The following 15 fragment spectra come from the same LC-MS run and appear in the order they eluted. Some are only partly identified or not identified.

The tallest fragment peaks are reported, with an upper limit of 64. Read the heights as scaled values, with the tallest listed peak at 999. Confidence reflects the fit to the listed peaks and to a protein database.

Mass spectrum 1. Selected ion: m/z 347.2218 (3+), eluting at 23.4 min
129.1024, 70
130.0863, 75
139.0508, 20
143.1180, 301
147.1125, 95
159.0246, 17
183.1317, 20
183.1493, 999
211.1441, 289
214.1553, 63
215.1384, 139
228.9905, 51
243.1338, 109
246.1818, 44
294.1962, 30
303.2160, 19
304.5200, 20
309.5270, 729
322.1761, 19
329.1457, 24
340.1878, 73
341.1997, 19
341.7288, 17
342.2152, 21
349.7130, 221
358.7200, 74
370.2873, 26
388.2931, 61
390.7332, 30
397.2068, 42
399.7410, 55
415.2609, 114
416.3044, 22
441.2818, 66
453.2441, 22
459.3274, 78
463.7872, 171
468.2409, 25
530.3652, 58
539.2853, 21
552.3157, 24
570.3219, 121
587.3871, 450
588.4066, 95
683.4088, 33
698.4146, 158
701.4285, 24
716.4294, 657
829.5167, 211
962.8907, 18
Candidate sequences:
1. IPIEGAAK[Methyl]VK [very likely]
Labelled peaks:
147.1125 → y1
246.1818 → y2
388.2931 → y3
459.3274 → y4
530.3652 → y5
587.3871 → y6
294.1962 → y6^2
716.4294 → y7
358.7200 → y7^2
829.5167 → y8
415.2609 → y8^2
463.7872 → y9^2
309.5270 → y9^3
211.1441 → b2
129.1024 → y1-18
130.0863 → y1-17
698.4146 → y7-18
349.7130 → y7-18^2
183.1493 → a2
214.1553 → AK[Methyl] internal
215.1384 → IE-28 internal
243.1338 → IE internal
322.1761 → PIE-18 internal
329.1457 → EGAA internal
340.1878 → PIE internal
342.2152 → GAAK[Methyl] internal
397.2068 → PIEG internal
539.2853 → PIEGAA internal

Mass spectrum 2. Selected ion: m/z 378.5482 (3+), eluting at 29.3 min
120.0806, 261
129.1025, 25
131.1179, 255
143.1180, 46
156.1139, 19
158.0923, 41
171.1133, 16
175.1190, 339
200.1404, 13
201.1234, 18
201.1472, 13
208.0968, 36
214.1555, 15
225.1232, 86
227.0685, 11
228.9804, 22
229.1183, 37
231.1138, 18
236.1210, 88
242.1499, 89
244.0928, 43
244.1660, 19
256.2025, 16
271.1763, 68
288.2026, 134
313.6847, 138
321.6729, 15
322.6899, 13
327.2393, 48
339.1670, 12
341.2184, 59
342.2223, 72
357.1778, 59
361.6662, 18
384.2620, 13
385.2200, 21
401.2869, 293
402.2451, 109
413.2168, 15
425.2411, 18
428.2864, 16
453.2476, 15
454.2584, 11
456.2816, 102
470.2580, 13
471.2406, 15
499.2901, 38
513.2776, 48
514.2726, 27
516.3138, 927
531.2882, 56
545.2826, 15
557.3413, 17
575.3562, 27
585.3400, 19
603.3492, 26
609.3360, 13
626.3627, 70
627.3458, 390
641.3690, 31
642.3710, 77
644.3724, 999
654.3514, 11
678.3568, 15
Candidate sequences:
1. K[Methyl]LAEFENIR [very likely]
Labelled peaks:
175.1190 → y1
288.2026 → y2
402.2451 → y3
531.2882 → y4
678.3568 → y5
256.2025 → b2
327.2393 → b3
456.2816 → b4
603.3492 → b5
158.0923 → y1-17
271.1763 → y2-17
385.2200 → y3-17
513.2776 → y4-18
585.3400 → b5-18
428.2864 → a4
575.3562 → a5
339.1670 → ENI-18 internal
357.1778 → ENI internal
120.0806 → immonium F

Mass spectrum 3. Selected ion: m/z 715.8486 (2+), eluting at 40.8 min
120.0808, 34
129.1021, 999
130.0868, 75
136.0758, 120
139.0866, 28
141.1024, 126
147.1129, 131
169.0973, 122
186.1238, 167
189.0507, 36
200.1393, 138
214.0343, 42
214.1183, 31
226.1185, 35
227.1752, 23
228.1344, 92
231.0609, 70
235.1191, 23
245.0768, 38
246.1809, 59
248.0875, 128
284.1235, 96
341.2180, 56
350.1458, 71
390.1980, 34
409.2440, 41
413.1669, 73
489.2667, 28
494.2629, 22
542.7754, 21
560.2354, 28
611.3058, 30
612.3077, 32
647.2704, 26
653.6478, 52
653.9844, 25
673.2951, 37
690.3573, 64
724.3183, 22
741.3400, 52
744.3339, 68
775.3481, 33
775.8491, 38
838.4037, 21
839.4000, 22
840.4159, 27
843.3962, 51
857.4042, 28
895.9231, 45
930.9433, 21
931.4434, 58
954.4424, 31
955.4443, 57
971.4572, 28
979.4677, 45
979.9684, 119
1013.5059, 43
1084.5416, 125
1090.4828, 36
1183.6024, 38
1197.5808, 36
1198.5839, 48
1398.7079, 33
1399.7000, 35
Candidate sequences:
1. NLLPHDPPEAVND [near certain]
Labelled peaks:
248.0875 → y2
741.3400 → y7
1090.4828 → y10
228.1344 → b2
341.2180 → b3
690.3573 → b6
1013.5059 → b9
1084.5416 → b10
542.7754 → b10^2
1183.6024 → b11
231.0609 → y2-17
724.3183 → y7-17
200.1393 → a2
350.1458 → PHD internal
494.2629 → PPEAV internal
673.2951 → PHDPPE internal

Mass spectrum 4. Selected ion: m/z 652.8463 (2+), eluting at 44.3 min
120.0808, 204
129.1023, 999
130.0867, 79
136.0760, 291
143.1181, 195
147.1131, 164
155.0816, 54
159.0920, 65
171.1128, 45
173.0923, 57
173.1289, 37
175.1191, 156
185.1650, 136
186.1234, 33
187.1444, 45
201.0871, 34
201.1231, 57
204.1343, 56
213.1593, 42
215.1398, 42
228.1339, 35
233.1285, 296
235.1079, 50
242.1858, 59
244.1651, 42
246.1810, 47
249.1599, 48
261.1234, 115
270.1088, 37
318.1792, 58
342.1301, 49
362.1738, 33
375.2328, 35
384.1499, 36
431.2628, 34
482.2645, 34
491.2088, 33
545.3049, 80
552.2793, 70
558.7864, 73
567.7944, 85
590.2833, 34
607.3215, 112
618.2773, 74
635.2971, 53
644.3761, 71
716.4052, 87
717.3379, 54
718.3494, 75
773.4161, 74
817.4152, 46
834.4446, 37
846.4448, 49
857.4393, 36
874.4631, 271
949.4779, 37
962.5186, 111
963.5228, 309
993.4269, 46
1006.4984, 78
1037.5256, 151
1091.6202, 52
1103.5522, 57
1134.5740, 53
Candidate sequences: unidentified

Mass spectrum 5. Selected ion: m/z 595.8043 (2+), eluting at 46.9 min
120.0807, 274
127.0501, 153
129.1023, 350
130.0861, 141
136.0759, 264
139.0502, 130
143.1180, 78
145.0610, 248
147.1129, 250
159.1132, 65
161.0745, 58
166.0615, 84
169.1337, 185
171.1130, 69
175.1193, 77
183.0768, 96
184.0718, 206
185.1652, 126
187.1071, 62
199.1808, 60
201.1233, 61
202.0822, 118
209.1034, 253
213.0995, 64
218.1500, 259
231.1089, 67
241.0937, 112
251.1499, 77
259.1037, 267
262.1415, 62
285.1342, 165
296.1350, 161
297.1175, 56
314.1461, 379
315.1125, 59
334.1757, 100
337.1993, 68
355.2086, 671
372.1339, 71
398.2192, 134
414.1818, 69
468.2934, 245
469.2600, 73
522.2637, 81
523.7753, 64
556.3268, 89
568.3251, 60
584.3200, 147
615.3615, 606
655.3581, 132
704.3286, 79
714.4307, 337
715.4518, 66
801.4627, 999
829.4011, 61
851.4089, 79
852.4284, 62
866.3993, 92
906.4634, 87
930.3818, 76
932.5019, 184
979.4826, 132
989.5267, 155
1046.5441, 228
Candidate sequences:
1. GSGGMSVFLHAK [near certain]
Labelled peaks:
147.1129 → y1
218.1500 → y2
355.2086 → y3
468.2934 → y4
615.3615 → y5
714.4307 → y6
801.4627 → y7
932.5019 → y8
989.5267 → y9
1046.5441 → y10
523.7753 → y10^2
145.0610 → b2
202.0822 → b3
259.1037 → b4
129.1023 → y1-18
130.0861 → y1-17
201.1233 → y2-17
337.1993 → y3-18
127.0501 → b2-18
184.0718 → b3-18
241.0937 → b4-18
372.1339 → b5-18
231.1089 → a4
159.1132 → SV-28 internal
187.1071 → SV internal
209.1034 → HA internal
251.1499 → LH internal
334.1757 → SVF internal
398.2192 → FLH internal
120.0807 → immonium F

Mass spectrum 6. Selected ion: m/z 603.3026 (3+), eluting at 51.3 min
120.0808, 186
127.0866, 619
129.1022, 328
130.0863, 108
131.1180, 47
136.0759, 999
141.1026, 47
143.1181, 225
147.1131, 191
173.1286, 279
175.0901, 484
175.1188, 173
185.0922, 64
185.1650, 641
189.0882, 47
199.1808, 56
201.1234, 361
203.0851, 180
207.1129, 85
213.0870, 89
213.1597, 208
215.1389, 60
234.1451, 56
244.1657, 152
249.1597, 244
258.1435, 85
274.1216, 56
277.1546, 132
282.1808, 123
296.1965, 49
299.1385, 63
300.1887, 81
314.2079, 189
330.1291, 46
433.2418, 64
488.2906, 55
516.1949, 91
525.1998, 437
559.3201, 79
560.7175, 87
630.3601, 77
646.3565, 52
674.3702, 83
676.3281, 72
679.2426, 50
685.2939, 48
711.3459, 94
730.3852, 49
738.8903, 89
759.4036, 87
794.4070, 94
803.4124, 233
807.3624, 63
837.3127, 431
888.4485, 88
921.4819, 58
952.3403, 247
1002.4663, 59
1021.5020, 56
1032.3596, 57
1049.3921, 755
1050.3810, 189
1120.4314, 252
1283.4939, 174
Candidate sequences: no peptide assigned

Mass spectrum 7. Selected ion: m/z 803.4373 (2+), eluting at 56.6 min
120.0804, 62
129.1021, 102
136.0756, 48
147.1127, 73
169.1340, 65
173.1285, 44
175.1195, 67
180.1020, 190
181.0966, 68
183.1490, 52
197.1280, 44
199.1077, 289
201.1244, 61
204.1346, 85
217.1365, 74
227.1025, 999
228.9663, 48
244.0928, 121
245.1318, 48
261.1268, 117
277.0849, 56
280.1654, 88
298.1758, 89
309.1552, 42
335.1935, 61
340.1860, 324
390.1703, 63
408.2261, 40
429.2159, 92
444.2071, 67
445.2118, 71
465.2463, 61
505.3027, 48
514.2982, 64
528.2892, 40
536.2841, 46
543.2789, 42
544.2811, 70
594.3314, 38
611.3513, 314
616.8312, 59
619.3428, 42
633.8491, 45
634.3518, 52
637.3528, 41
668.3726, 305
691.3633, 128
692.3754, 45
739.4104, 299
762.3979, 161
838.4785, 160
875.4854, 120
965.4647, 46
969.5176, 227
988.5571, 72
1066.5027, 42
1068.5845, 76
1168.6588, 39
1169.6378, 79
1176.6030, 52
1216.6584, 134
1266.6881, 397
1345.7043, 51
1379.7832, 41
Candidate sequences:
1. PELPTVMVAGPPNVGK [near certain]
Labelled peaks:
147.1127 → y1
204.1346 → y2
514.2982 → y5
611.3513 → y6
668.3726 → y7
739.4104 → y8
838.4785 → y9
969.5176 → y10
1068.5845 → y11
1169.6378 → y12
1266.6881 → y13
633.8491 → y13^2
1379.7832 → y14
227.1025 → b2
340.1860 → b3
637.3528 → b6
129.1021 → y1-18
619.3428 → b6-18
199.1077 → a2
173.1285 → TV-28 internal
201.1244 → TV internal
280.1654 → PTV-18 internal
298.1758 → PTV internal
309.1552 → PPN internal
408.2261 → PPNV internal
429.2159 → PTVM internal
465.2463 → PPNVG internal
634.3518 → y13^2 13C

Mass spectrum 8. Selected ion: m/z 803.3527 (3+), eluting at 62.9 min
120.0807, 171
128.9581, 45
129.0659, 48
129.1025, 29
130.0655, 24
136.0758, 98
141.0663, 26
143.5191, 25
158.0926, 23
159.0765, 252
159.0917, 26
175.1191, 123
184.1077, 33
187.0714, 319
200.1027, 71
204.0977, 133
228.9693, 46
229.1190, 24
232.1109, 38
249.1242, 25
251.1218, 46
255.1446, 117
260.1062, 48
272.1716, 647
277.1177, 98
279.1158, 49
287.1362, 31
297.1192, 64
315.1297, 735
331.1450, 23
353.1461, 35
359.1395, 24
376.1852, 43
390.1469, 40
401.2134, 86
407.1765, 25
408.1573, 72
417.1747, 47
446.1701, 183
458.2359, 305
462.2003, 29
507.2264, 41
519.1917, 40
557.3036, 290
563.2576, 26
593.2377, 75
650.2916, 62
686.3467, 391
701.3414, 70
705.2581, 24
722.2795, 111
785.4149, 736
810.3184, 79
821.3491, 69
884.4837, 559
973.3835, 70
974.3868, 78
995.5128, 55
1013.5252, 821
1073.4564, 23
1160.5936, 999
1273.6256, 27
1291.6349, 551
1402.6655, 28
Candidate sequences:
1. GTNAYGHLGWFEVYC[Carbamidomethyl]SIC[Carbamidomethyl]DR selected as M+3 [long shot]
2. GTN[Deamidated]AYGHLGWFEVYC[Carbamidomethyl]SIC[Carbamidomethyl]DR selected as M+2 [long shot]
A deamidated peptide is hard to tell from a heavier isotope of the unmodified one.
Labelled peaks for the first candidate:
175.1191 → y1
563.2576 → y4
650.2916 → y5
810.3184 → y6
973.3835 → y7
159.0765 → b2
507.2264 → b5
158.0926 → y1-17
141.0663 → b2-18
120.0807 → immonium F
136.0758 → immonium Y
159.0917 → immonium W
974.3868 → y7 13C

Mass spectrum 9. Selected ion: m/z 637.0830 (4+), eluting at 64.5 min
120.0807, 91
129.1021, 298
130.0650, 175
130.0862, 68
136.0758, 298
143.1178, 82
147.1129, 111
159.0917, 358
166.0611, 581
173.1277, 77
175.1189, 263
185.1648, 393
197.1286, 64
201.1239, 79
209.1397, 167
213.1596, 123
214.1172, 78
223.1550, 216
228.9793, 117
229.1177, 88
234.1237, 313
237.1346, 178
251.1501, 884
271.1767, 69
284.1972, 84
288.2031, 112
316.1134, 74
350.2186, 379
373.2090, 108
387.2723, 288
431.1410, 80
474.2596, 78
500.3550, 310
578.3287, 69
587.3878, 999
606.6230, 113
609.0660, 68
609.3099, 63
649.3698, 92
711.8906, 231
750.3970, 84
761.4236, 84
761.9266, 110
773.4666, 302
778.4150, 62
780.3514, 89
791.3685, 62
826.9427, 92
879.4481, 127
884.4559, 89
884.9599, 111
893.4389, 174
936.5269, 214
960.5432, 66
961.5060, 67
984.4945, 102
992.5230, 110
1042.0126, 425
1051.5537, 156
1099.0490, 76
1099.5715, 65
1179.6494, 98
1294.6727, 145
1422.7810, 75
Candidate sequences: no peptide assigned

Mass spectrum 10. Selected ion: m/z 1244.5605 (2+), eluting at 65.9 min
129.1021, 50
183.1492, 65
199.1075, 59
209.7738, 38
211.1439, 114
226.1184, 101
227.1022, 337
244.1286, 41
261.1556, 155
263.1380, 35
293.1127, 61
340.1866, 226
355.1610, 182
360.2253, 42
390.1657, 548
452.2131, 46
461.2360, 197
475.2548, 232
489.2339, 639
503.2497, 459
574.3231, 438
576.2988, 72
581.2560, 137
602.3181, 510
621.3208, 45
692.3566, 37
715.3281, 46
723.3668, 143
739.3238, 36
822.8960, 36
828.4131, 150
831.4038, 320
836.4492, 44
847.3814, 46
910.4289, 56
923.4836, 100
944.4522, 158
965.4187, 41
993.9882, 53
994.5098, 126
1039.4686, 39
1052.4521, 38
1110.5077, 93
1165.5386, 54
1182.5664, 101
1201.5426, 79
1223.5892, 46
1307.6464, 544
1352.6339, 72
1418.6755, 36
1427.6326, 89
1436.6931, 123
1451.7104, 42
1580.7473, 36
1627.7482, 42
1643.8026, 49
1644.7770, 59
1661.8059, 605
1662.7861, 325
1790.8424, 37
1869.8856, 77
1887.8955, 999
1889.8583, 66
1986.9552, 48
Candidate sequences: none found

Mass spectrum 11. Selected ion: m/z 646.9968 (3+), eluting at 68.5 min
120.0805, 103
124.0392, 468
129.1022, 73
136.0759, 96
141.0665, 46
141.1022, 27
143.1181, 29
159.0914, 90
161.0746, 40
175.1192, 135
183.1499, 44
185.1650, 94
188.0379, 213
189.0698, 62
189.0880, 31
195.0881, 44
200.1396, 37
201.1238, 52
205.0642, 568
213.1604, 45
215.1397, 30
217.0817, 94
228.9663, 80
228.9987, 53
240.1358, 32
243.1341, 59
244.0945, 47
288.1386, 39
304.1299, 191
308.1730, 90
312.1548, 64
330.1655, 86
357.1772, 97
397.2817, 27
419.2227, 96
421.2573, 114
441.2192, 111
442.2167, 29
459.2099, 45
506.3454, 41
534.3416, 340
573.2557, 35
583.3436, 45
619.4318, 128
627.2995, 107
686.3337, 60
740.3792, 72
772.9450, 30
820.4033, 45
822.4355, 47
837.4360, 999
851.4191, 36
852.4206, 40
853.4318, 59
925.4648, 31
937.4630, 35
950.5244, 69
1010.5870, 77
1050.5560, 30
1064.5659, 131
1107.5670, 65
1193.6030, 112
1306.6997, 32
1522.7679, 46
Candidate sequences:
1. EILEEMENLYDILWK selected as M+1 [long shot]
Labelled peaks:
837.4360 → y6
419.2227 → y6^2
950.5244 → y7
1064.5659 → y8
1193.6030 → y9
243.1341 → b2
129.1022 → y1-18
820.4033 → y6-17
215.1397 → a2
136.0759 → immonium Y
159.0914 → immonium W

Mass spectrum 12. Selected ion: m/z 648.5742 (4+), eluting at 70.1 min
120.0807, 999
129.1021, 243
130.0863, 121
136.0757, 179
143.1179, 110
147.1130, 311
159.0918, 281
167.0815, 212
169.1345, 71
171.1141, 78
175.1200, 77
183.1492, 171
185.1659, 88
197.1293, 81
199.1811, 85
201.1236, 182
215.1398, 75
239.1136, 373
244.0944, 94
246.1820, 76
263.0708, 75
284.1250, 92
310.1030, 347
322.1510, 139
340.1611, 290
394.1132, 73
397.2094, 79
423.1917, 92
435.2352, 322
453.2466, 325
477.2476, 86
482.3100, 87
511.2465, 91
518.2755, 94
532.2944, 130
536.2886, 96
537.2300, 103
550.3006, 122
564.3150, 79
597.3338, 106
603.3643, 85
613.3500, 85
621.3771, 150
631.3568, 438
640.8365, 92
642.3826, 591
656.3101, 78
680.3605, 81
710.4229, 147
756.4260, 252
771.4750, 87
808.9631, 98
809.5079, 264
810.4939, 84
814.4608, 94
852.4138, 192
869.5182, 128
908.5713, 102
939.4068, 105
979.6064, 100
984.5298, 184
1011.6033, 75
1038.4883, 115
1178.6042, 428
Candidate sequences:
1. MSWDKMDM[Oxidation]LIDQTAVVIDHVVK selected as M+1 [toss-up]
2. MSWDKM[Oxidation]DMLIDQTAVVIDHVVK selected as M+1 [long shot]
3. M[Oxidation]SWDKMDMLIDQTAVVIDHVVK selected as M+1 [long shot]
4. MSW[Oxidation]DKMDMLIDQTAVVIDHVVK selected as M+1 [long shot]
The doubt is over which residue is modified.
Labelled peaks for the first candidate:
147.1130 → y1
246.1820 → y2
482.3100 → y4
597.3338 → y5
710.4229 → y6
908.5713 → y8
979.6064 → y9
129.1021 → y1-18
130.0863 → y1-17
159.0918 → immonium W

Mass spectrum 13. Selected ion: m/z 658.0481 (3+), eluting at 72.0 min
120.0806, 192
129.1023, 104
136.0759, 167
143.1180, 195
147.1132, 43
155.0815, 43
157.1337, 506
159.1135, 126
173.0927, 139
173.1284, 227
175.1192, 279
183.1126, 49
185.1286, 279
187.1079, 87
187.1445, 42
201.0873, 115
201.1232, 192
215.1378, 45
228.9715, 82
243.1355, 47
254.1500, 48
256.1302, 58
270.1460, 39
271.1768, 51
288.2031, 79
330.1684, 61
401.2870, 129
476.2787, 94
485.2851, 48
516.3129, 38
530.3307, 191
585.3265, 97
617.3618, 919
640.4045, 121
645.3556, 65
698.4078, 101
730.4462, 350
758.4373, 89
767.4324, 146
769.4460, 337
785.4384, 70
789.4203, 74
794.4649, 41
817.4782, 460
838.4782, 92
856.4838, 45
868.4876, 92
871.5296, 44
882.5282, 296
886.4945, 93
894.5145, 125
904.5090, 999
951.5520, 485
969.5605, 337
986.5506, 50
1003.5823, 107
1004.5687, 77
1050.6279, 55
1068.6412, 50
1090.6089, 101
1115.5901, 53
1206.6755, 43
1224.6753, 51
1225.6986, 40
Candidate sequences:
1. ALAEK[Methyl]LELSVSSLSEIIR [likely]
2. ALAE[Methyl]KLELSVSSLSEIIR [long shot]
The doubt is over which residue is modified.
Labelled peaks for the first candidate:
175.1192 → y1
288.2031 → y2
401.2870 → y3
530.3307 → y4
617.3618 → y5
730.4462 → y6
817.4782 → y7
904.5090 → y8
1003.5823 → y9
1090.6089 → y10
794.4649 → y14^2
894.5145 → y16^2
185.1286 → b2
640.4045 → b6
769.4460 → b7
882.5282 → b8
969.5605 → b9
485.2851 → b9^2
271.1768 → y2-17
886.4945 → y8-18
986.5506 → y9-17
951.5520 → b9-18
476.2787 → b9-18^2
1050.6279 → b10-18
1224.6753 → b12-18
157.1337 → a2
159.1135 → SV-28 internal
173.0927 → AE-28 internal
173.1284 → LS-28 internal
183.1126 → LS-18 internal
187.1079 → SV internal
201.0873 → AE internal
201.1232 → LS internal
215.1378 → LE-28 internal
243.1355 → LE internal
330.1684 → ELS internal

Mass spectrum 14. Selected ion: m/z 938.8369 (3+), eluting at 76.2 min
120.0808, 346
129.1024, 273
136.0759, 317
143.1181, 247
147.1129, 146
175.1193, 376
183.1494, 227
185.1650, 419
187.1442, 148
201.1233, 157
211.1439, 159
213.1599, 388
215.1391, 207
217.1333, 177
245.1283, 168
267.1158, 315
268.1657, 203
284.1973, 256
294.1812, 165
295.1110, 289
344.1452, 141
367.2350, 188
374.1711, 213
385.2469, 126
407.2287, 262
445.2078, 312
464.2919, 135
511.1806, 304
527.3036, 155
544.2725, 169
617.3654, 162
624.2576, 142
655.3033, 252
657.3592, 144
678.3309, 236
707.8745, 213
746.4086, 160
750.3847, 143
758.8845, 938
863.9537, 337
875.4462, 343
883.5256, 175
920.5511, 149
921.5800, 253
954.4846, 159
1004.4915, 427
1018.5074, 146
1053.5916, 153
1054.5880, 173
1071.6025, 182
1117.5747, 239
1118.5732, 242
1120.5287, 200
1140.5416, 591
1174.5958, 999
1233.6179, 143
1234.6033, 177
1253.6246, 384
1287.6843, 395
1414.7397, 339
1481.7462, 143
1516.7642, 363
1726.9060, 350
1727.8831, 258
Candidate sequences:
1. LGLLK[Methyl]SEQSTIDDILGLEEESLLER [likely]
2. LGLLKSE[Methyl]QSTIDDILGLEEESLLER [long shot]
The doubt is over which residue is modified.
Labelled peaks for the first candidate:
175.1193 → y1
617.3654 → y5
746.4086 → y6
875.4462 → y7
1004.4915 → y8
1117.5747 → y9
1174.5958 → y10
1287.6843 → y11
284.1973 → b3
883.5256 → b8
1071.6025 → b10
1414.7397 → b13
707.8745 → b13^2
1053.5916 → b10-18
1054.5880 → b10-17
527.3036 → b10-18^2
143.1181 → a2
344.1452 → IDD internal
1118.5732 → y9 13C

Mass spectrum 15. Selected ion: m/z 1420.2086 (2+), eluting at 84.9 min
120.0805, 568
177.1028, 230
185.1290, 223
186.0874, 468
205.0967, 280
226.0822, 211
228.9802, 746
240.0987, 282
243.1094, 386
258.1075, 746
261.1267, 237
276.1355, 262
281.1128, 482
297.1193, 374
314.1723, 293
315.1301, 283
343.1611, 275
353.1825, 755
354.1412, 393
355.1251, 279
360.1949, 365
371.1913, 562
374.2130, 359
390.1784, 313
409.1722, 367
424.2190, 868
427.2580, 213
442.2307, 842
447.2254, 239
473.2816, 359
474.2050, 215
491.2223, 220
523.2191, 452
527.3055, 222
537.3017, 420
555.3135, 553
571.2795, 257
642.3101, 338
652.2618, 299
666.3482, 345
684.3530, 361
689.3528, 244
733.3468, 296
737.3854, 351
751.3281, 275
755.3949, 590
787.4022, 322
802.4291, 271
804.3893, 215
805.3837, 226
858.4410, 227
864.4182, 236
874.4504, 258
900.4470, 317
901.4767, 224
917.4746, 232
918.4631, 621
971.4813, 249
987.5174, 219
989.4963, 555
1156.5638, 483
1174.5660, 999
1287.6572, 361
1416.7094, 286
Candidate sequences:
1. EQLAIEAYANALESLVM[Oxidation]ILVENAGFD [near certain]
Labelled peaks:
281.1128 → y2
409.1722 → y4
523.2191 → y5
652.2618 → y6
751.3281 → y7
864.4182 → y8
258.1075 → b2
371.1913 → b3
442.2307 → b4
555.3135 → b5
684.3530 → b6
755.3949 → b7
918.4631 → b8
989.4963 → b9
1174.5660 → b11
1287.6572 → b12
1416.7094 → b13
240.0987 → b2-18
353.1825 → b3-18
424.2190 → b4-18
537.3017 → b5-18
666.3482 → b6-18
737.3854 → b7-18
900.4470 → b8-18
971.4813 → b9-18
1156.5638 → b11-18
177.1028 → GF-28 internal
185.1290 → LA internal
186.0874 → AN internal
205.0967 → GF internal
243.1094 → NAG internal
261.1267 → M[Oxidation]I internal
276.1355 → AGF internal
297.1193 → ENA-18 internal
314.1723 → AIE internal
315.1301 → ENA internal
343.1611 → VEN internal
360.1949 → LVM[Oxidation] internal
374.2130 → M[Oxidation]IL internal
390.1784 → NAGF internal
427.2580 → LAIE internal
447.2254 → SLVM[Oxidation] internal
473.2816 → LVM[Oxidation]I internal
120.0805 → immonium F

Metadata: Recorded for this sample: organism: Metallosphaera javensis; material: whole cells; treatment: none (host monoculture). Enzyme: trypsin. Mass spectrometer: Orbitrap Exploris 480. Fragmentation method: HCD.